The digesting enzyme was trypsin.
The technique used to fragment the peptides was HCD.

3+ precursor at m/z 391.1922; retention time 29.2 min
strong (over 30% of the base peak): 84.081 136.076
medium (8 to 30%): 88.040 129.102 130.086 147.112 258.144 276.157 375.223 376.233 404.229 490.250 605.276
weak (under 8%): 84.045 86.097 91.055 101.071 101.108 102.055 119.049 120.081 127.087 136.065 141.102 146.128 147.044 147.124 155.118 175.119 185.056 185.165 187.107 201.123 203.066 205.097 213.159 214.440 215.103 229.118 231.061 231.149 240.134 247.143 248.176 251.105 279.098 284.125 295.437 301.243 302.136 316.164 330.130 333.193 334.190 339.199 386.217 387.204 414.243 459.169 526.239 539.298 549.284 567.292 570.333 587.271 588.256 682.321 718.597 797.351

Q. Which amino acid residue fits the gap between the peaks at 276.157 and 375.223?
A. Delta = 99.066; match: valine (V) (residue mass 99.068).

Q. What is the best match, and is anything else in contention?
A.
* KFGAYDDVEK - confident, 99%

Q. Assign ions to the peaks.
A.
imm(Y)	136.076
imm(K-NH3)	84.081
b4	404.229
y1-H2O	129.102
y2-H2O	258.144
imm(D)	88.040
y1	147.112
y5	605.276
y4	490.250
y2	276.157
y3	375.223
y1-NH3	130.086
a4	376.233
int. DV-CO	187.107
b5	567.292
b3	333.193
y5-H2O	587.271
imm(F)	120.081
int. DD	231.061
int. DV	215.103
int. YD	279.098
int. DDV	330.130
a5	539.298
imm(E)	102.055
b4-H2O	386.217
b7	797.351
int. VE	229.118
a2	248.176
b3-NH3	316.164
int. FG	205.097
int. DD-CO	203.066
int. YD-CO	251.105
imm(E-H2O)	84.045
b4-NH3	387.204
int. DDVE	459.169
a1	101.108
y5-NH3	588.256
b5-H2O	549.284
b6	682.321
int. VE-CO	201.123

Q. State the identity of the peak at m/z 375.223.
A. Peak m/z 375.223 -> y3: the last 3 residues (VEK), charge 1+.

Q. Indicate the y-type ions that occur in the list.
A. y1, y2, y3, y4 and y5.

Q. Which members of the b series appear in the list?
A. b3, b4, b5, b6 and b7.